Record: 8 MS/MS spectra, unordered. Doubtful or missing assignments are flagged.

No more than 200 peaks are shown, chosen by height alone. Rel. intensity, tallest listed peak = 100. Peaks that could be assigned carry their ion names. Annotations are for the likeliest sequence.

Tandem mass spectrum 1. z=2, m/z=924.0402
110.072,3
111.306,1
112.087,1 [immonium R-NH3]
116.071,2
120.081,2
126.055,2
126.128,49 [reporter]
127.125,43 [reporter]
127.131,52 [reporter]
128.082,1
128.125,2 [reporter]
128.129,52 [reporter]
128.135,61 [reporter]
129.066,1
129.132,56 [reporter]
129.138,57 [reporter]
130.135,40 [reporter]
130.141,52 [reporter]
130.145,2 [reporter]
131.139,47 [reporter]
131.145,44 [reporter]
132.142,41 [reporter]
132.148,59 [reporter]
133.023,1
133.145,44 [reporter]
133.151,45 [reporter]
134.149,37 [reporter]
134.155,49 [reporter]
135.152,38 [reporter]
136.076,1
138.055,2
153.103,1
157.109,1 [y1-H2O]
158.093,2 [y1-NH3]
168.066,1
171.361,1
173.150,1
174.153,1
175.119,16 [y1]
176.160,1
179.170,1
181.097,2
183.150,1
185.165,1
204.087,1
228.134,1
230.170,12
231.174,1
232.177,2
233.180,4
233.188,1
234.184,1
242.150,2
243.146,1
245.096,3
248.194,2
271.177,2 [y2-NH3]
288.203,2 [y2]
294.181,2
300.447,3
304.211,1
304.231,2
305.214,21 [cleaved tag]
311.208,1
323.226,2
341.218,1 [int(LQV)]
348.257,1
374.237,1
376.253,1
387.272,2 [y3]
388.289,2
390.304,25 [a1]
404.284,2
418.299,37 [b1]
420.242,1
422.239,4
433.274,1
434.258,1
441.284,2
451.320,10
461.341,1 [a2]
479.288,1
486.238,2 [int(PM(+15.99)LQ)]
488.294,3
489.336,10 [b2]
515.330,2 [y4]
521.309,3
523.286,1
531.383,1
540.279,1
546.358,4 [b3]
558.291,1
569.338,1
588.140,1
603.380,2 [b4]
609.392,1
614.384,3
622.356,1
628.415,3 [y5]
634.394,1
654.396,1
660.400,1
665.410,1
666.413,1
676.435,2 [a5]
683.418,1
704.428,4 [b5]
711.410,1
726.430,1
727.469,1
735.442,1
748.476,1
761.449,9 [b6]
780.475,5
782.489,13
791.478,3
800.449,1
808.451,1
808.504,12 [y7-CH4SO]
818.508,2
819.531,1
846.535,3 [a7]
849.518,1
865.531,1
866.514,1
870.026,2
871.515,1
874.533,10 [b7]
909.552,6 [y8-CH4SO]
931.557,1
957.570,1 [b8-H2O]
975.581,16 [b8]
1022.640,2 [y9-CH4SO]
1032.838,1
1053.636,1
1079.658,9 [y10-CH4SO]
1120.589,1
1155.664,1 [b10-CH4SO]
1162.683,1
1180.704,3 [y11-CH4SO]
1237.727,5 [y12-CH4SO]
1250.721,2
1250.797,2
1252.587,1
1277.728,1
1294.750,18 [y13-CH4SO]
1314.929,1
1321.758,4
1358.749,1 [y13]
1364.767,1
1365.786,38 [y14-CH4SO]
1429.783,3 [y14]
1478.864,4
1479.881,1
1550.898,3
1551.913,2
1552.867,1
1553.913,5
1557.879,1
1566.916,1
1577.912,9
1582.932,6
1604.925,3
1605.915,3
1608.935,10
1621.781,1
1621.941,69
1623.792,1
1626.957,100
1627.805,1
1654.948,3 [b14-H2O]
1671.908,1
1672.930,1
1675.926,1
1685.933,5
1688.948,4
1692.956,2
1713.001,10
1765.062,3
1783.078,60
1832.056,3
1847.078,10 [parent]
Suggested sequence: (+304.21)-IAGGTGITPM(+15.99)LQVIR - 90%; or (+304.21)-IAGGTGITP(+15.99)MLQVIR - 5%
Same sequence; the site is what is uncertain.
Share of listed intensity explained: 71% | Order not shown by the fragments: P9-M10

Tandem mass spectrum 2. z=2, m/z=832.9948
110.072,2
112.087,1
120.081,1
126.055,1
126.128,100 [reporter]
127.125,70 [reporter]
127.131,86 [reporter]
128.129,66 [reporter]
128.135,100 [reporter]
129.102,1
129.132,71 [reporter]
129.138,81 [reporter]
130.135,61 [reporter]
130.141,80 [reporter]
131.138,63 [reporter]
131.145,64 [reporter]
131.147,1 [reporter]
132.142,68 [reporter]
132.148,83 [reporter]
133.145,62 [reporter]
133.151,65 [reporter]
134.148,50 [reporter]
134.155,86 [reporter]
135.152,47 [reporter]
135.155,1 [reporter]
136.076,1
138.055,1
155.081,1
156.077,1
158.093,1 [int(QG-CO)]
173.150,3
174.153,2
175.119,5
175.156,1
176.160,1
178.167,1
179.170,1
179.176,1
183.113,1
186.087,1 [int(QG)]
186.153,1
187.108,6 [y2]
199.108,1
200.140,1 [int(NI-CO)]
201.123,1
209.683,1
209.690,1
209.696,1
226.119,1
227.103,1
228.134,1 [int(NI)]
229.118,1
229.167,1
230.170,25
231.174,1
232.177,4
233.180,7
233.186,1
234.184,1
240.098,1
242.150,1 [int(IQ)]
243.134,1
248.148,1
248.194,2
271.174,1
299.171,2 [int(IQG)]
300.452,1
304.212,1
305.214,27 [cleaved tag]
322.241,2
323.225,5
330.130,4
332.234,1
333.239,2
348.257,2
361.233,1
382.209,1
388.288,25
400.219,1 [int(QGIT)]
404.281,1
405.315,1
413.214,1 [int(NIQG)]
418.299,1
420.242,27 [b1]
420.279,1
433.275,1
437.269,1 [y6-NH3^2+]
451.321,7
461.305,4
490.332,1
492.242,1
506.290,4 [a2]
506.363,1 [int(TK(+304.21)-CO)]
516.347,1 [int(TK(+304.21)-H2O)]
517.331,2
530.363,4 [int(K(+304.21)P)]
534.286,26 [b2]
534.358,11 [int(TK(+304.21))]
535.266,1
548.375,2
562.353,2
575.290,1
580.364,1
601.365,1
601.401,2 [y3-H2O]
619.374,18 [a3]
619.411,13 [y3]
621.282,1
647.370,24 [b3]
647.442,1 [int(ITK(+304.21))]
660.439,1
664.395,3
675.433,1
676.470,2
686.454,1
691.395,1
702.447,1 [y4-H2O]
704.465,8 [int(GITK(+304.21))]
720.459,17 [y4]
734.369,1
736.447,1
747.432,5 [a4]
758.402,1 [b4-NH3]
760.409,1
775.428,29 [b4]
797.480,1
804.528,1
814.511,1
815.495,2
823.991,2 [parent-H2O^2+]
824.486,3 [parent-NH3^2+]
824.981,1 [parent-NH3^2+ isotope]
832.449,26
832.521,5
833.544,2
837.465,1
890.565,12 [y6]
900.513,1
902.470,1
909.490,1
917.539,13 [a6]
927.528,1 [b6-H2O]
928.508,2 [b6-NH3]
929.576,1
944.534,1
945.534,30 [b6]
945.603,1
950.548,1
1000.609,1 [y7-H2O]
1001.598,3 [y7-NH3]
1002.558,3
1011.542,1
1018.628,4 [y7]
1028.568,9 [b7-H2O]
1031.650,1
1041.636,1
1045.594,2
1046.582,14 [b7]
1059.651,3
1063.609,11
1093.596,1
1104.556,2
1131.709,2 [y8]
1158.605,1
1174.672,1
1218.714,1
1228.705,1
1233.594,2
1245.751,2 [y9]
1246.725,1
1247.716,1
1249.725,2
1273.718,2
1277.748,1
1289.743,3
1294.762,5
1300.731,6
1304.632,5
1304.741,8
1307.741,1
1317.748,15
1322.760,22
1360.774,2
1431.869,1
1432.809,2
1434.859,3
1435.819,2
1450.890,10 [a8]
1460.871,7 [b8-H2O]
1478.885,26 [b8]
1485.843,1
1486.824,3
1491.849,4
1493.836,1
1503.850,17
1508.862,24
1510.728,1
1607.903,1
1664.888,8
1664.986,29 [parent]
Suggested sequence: (+304.21)-DNIQGITK(+304.21)PA - 99%
Share of listed intensity explained: 82% | Order not shown by the fragments: G5-I6, P9-A10

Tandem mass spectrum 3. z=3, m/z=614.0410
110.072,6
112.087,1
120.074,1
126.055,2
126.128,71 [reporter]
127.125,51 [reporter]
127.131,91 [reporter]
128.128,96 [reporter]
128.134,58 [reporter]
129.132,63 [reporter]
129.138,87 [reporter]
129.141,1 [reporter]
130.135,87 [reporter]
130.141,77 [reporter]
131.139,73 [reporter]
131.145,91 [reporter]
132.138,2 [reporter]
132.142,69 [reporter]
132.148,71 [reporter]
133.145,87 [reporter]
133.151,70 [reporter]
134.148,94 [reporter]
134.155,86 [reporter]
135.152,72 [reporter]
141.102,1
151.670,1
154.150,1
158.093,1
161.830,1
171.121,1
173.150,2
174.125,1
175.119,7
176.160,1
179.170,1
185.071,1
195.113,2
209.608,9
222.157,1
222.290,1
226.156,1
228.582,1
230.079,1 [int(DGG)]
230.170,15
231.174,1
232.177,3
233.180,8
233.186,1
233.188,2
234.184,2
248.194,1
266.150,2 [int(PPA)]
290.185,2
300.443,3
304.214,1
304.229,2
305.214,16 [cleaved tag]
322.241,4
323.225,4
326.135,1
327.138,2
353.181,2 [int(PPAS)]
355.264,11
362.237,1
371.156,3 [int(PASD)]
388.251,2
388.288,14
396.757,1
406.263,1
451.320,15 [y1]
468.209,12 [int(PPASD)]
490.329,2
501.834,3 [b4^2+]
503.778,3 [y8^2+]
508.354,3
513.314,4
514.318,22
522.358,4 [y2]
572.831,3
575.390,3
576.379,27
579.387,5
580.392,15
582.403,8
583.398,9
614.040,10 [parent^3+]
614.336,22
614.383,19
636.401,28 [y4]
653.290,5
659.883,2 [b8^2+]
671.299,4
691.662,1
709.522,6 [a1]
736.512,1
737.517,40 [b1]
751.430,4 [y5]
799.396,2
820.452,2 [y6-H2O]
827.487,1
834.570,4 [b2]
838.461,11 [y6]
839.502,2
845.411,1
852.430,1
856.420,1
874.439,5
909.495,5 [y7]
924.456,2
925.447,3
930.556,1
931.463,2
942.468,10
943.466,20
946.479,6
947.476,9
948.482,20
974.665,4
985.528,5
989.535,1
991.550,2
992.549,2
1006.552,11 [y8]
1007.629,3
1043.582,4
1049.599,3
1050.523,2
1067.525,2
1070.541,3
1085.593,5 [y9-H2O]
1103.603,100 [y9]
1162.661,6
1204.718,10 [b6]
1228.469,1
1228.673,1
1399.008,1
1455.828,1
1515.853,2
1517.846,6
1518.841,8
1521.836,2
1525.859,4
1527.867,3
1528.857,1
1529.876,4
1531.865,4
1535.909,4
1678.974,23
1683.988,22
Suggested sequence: (+304.21)-K(+304.21)PPASDGGAK(+304.21) - 99%
Share of listed intensity explained: 78% | Order not shown by the fragments: none

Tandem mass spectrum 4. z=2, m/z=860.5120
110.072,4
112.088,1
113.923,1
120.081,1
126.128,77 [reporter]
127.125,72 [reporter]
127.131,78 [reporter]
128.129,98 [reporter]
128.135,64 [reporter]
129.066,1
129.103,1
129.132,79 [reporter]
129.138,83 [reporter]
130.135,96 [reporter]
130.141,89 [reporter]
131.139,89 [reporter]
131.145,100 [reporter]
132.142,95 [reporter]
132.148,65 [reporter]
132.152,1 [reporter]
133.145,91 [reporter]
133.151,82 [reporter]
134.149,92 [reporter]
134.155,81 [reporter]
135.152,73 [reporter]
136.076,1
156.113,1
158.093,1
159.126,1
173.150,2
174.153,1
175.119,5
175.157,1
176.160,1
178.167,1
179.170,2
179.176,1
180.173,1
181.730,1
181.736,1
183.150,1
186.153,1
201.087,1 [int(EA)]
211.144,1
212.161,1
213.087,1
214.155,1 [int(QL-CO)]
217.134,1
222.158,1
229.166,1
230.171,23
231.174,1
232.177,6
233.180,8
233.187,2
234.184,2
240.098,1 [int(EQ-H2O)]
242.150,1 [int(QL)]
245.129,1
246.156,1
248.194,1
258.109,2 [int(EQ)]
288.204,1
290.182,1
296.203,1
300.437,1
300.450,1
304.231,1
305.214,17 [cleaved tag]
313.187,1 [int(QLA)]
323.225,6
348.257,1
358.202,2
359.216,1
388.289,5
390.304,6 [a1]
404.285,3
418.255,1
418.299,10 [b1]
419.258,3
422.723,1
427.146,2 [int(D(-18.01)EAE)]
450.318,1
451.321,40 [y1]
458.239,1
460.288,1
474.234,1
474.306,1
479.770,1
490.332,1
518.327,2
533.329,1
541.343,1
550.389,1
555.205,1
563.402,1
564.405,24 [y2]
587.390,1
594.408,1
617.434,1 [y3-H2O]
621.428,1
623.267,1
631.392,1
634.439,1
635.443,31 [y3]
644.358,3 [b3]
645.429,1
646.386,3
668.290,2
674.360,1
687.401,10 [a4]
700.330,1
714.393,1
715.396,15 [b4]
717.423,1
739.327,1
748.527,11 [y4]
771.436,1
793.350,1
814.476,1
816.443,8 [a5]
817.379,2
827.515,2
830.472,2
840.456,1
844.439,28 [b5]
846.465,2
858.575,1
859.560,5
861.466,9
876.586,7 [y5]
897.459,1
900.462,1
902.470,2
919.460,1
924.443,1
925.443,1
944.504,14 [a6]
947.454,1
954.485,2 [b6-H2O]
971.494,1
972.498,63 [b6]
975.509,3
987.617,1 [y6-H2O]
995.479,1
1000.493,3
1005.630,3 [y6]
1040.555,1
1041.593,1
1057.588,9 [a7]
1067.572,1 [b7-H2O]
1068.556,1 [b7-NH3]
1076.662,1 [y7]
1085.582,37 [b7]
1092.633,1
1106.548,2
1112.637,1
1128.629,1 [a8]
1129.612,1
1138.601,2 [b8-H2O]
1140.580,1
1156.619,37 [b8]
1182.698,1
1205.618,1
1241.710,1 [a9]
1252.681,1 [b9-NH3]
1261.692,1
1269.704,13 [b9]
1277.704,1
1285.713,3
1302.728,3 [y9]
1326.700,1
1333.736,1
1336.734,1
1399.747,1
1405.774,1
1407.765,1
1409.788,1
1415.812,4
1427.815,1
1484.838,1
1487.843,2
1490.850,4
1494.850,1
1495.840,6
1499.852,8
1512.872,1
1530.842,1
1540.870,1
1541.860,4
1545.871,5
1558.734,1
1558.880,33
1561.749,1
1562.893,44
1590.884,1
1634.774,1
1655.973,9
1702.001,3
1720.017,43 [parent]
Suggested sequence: (+304.21)-LD(-18.01)EAEQLALK(+304.21) - 30%; or (+304.21)-LD(-18.01)EAEQIALK(+304.21) - 30%; or (+304.21)-LDE(-18.01)AEQLALK(+304.21) - 25%

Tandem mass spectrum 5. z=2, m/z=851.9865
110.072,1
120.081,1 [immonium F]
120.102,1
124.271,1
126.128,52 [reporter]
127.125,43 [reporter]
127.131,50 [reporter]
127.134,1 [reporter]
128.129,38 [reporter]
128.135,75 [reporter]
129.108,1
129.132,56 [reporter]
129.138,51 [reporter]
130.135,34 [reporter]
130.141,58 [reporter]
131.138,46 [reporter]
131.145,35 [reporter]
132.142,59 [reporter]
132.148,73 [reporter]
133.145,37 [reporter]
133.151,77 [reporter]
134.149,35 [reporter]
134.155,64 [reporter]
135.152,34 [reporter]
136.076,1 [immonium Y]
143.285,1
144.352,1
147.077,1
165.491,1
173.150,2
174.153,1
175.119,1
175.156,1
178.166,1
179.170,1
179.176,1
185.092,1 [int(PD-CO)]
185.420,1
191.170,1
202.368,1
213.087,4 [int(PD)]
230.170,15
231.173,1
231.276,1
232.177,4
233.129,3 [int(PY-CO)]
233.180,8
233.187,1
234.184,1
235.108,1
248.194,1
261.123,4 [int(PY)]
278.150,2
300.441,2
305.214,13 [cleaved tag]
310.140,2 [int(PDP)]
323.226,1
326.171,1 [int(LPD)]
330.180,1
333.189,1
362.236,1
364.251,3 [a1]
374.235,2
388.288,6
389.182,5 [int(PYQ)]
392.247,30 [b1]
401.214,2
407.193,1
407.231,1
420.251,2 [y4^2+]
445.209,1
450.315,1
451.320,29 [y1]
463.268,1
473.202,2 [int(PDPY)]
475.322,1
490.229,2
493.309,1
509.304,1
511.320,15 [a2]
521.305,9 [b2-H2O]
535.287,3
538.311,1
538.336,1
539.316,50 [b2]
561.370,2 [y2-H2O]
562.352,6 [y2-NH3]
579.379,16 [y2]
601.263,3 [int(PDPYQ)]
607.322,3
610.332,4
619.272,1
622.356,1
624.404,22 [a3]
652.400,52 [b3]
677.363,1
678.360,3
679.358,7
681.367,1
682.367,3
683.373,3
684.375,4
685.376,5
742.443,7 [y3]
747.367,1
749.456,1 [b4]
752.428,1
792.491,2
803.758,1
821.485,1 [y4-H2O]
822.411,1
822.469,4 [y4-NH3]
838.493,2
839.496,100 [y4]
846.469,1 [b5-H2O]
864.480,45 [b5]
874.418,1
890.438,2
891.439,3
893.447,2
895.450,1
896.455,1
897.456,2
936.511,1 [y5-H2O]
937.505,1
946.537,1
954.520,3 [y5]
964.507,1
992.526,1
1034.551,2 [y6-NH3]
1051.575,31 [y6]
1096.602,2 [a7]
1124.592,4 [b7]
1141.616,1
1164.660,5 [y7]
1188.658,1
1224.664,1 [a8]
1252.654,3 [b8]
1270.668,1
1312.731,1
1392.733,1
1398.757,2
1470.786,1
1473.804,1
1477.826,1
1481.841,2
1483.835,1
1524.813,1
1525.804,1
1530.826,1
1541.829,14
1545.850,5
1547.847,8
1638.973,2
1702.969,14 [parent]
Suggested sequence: (+304.21)-SFLPDPYQK(+304.21) - 99%
Share of listed intensity explained: 89% | Order not shown by the fragments: none

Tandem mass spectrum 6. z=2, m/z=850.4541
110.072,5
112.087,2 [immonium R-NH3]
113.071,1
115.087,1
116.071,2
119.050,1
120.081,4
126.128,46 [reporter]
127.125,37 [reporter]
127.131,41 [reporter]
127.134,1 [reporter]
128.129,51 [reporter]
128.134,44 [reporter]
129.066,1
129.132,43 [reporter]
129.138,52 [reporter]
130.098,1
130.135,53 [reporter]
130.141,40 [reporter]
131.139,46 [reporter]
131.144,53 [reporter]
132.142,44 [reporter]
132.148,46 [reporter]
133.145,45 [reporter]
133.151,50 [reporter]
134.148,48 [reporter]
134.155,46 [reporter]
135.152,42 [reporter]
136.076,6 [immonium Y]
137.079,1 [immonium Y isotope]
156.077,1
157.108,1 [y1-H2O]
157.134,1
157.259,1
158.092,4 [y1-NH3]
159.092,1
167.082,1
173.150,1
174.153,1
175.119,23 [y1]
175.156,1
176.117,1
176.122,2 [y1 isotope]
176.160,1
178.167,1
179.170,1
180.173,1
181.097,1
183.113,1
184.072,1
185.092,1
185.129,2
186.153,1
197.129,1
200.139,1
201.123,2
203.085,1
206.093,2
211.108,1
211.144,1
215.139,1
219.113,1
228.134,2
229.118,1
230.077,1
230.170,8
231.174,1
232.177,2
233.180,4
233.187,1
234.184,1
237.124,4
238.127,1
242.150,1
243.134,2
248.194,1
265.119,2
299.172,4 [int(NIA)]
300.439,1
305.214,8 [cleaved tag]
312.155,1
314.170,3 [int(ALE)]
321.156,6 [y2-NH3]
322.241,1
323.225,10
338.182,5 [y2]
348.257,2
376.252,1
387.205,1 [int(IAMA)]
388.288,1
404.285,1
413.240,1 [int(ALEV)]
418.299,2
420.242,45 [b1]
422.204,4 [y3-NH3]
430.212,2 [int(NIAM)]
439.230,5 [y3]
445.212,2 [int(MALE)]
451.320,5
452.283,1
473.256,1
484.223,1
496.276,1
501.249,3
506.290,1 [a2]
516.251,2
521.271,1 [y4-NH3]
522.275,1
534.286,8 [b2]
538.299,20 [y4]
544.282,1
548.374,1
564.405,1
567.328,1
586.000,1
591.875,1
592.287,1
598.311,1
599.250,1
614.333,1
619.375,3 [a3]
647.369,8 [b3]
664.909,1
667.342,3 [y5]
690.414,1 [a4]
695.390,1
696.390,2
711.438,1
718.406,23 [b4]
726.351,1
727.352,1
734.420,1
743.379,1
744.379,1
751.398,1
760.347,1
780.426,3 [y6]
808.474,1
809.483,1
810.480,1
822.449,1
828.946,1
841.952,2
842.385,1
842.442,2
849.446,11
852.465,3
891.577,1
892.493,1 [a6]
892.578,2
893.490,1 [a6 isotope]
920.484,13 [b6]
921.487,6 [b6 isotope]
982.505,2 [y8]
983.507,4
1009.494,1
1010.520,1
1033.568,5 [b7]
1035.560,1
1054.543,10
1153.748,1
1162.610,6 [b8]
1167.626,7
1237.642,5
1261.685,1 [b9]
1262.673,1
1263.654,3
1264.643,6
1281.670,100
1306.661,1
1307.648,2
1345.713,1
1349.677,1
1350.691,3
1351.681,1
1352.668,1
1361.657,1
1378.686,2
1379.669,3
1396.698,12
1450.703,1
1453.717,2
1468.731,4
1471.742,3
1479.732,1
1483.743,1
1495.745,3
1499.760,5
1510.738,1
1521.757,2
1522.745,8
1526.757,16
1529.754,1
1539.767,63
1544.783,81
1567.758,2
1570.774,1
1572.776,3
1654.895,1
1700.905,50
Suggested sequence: (+304.21)-N(+0.98)NIAMALEVTYR - 99%
Share of listed intensity explained: 66% | Order not shown by the fragments: M5-A6

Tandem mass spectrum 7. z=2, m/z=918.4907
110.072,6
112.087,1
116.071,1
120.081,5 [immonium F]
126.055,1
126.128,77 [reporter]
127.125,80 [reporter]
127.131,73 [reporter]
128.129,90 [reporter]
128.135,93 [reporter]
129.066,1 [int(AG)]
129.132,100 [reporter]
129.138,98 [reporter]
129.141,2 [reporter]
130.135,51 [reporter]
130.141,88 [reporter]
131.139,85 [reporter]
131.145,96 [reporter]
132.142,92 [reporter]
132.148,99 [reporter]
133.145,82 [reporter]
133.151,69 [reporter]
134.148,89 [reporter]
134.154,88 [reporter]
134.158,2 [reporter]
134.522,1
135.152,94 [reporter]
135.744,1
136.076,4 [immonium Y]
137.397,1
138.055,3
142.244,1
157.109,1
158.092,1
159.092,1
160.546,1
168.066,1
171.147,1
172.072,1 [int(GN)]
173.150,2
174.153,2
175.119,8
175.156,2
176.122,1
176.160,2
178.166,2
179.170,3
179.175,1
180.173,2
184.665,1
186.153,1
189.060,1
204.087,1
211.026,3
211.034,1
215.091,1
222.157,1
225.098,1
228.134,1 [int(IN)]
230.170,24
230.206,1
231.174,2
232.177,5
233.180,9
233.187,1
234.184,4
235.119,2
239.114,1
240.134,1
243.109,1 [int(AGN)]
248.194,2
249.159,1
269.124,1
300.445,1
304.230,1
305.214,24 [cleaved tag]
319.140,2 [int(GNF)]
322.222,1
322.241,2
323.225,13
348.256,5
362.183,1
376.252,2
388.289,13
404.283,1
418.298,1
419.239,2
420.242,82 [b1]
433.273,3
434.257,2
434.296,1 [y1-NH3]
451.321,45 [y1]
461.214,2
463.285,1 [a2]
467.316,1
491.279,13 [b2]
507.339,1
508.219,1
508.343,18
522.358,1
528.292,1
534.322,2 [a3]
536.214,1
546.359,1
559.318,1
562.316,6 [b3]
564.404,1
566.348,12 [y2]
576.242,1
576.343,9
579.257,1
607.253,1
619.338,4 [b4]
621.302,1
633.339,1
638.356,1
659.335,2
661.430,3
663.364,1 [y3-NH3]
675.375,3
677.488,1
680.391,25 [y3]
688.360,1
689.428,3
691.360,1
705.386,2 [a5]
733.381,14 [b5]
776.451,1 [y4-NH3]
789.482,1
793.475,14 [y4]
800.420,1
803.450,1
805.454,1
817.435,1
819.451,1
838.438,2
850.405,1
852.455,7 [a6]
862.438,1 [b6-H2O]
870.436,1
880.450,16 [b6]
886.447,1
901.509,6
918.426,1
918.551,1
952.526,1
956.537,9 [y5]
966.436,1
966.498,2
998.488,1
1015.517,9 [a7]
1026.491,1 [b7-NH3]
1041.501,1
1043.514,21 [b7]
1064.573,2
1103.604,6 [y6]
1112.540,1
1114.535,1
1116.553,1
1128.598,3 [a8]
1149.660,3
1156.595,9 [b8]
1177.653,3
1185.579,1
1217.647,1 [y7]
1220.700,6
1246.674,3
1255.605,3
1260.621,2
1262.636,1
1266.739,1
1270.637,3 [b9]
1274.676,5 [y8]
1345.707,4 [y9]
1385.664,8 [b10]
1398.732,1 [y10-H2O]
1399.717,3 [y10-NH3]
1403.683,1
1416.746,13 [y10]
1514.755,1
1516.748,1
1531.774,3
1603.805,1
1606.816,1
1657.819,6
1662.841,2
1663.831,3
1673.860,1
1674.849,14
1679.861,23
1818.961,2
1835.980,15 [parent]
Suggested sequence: (+304.21)-N(+0.98)AAGNFYINDK(+304.21) - 99%
Share of listed intensity explained: 86% | Order not shown by the fragments: none

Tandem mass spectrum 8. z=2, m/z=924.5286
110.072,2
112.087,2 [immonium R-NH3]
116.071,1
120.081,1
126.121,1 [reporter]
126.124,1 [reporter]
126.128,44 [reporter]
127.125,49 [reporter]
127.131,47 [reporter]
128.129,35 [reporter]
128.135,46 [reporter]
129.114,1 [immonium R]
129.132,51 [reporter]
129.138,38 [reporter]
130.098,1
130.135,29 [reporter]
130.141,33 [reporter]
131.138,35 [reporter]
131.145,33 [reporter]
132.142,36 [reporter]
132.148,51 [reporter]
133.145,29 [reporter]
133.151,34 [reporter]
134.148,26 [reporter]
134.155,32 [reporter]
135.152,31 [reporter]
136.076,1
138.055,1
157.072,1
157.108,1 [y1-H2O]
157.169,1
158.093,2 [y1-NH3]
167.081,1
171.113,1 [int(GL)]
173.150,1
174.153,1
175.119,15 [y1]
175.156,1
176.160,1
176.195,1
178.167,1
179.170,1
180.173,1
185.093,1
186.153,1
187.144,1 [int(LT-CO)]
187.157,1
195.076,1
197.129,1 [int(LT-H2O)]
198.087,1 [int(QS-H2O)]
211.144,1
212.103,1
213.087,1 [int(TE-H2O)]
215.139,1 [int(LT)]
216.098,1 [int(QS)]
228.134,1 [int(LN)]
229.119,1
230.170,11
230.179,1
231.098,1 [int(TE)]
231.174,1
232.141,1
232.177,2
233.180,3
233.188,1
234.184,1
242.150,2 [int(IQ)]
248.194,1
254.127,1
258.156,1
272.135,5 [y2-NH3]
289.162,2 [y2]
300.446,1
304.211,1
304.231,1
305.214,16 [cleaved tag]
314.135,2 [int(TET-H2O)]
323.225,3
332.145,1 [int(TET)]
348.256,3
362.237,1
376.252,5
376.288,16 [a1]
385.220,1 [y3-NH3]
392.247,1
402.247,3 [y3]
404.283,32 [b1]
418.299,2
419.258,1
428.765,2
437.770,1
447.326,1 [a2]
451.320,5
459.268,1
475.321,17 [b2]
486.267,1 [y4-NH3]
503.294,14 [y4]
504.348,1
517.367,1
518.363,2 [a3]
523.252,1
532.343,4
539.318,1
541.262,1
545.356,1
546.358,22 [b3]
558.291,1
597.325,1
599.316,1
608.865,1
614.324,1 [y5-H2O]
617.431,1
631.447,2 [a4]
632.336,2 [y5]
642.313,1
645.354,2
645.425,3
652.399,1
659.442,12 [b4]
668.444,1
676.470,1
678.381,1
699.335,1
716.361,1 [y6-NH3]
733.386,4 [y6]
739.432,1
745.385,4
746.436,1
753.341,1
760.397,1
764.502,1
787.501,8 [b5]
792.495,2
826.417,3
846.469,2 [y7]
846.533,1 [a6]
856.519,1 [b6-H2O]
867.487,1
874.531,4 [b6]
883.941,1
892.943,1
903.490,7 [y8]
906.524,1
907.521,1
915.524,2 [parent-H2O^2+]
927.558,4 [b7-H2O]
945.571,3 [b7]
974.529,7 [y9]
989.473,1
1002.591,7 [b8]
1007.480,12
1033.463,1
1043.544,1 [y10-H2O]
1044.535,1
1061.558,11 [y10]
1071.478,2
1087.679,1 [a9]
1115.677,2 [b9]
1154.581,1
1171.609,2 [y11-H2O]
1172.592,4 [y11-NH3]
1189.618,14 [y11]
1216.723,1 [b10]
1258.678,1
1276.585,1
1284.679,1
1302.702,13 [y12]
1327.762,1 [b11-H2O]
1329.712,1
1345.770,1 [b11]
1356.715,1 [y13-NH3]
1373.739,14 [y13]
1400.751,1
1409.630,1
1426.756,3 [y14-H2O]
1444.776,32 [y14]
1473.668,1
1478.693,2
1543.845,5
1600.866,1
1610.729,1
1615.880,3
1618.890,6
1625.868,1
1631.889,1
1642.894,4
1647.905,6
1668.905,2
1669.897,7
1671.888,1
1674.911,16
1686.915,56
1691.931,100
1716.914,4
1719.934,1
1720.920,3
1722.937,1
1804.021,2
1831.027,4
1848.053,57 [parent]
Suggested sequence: (+304.21)-VAAIQSAGLTETLNR - 99%
Share of listed intensity explained: 75% | Order not shown by the fragments: none

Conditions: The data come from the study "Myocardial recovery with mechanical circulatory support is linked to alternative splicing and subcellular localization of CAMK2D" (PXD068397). Sample origin: Homo sapiens. Protease for the digest: trypsin. The data come from Q Exactive HF-X. Fragment peaks have been charge-reduced to 1+ wherever their charge could be determined.